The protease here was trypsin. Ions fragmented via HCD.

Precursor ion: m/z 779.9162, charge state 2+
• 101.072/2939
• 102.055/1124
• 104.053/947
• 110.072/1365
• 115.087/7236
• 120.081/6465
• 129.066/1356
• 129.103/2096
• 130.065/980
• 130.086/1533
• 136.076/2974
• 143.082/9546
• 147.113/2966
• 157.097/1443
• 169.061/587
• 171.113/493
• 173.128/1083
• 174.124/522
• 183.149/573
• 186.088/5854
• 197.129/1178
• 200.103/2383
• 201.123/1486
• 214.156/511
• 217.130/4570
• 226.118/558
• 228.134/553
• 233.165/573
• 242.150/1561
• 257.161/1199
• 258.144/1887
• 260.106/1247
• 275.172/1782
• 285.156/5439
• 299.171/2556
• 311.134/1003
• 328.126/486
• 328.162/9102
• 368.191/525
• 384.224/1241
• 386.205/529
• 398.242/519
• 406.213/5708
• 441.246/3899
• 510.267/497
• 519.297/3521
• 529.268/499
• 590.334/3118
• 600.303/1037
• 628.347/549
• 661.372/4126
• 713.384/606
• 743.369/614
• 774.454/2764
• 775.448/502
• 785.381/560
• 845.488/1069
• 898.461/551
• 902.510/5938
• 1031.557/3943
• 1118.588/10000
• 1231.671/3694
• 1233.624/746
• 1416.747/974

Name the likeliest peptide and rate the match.
[Carbamyl]-VGQLSEGAIAAIMQK [99%]

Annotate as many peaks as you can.
  101.072 Q immonium
  102.055 E immonium
  104.053 M immonium
  115.087 a(1)
  129.066 internal-GA
  129.103 y(1)-H2O
  130.086 y(1)-NH3
  143.082 b(1)
  147.113 y(1)
  173.128 internal-LS-CO
  186.088 internal-GQ
  200.103 b(2)
  201.123 internal-LS
  214.156 internal-QL-CO
  242.150 internal-QL
  257.161 y(2)-H2O
  258.144 y(2)-NH3
  260.106 internal-MQ
  275.172 y(2)
  299.171 internal-GQL
  311.134 b(3)-NH3
  328.162 b(3)
  386.205 internal-GQLS
  406.213 y(3)
  441.246 b(4)
  510.267 b(5)-H2O
  519.297 y(4)
  590.334 y(5)
  661.372 y(6)
  774.454 y(7)
  785.381 b(8)
  845.488 y(8)
  898.461 b(9)
  902.510 y(9)
  1031.557 y(10)
  1118.588 y(11)
  1231.671 y(12)
  1416.747 y(14)

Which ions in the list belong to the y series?
y1, y2, y3, y4, y5, y6, y7, y8, y9, y10, y11, y12 and y14.

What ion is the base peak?
The m/z 1118.588 peak is y(11), meaning the last 11 residues (SEGAIAAIMQK), charge 1+.